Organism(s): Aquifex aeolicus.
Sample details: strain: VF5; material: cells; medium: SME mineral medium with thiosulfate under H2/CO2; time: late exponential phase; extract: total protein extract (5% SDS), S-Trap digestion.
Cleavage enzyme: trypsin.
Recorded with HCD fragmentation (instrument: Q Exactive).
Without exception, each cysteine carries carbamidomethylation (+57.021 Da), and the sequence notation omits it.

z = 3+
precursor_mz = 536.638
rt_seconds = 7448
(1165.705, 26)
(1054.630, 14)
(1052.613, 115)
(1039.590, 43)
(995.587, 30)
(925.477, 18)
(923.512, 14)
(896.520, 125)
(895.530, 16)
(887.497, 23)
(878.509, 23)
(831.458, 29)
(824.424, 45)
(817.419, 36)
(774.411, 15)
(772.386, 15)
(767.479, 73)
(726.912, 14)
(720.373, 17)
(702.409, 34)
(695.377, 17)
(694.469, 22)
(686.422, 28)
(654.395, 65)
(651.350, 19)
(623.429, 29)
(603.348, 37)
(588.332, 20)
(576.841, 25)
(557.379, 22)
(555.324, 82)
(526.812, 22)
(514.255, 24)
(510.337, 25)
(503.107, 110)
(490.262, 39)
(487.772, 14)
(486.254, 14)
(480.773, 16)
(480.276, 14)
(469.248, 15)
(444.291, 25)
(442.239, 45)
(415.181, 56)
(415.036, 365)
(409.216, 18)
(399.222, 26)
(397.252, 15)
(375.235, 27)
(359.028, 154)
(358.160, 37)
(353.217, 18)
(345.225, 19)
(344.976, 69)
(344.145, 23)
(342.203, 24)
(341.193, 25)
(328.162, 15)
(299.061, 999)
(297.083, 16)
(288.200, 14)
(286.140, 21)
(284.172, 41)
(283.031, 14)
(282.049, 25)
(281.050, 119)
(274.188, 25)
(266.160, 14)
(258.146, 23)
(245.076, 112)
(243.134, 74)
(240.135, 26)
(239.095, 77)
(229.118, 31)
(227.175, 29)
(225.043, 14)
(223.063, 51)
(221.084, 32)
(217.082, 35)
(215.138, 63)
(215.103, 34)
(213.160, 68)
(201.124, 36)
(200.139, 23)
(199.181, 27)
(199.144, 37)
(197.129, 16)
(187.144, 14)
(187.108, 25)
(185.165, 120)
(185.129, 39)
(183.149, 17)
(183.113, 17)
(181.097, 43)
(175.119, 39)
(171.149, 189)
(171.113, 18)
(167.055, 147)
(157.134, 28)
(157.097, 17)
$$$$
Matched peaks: 284.17 (y2) | 341.19 (y3) | 442.24 (y4) | 555.32 (y5) | 654.40 (y6) | 767.48 (y7) | 896.52 (y8) | 995.59 (y9) | 1052.61 (y10) | 526.81 (y10(2+)) | 1165.71 (y11) | 199.14 (b2) | 266.16 (y2-H2O) | 375.24 (y7-H2O(2+)) | 878.51 (y8-H2O) | 171.15 (a2)
Best match: VVDELGVELVLTGHK (confidence 99%)
Modified residues: none
Calculated mass: 1606.8930 Da
Explained intensity: 18%
Protein: Calcineurin-like phosphoesterase domain-containing protein (aq_684, O66909)
Protein positions: 166-180
Organism: Aquifex aeolicus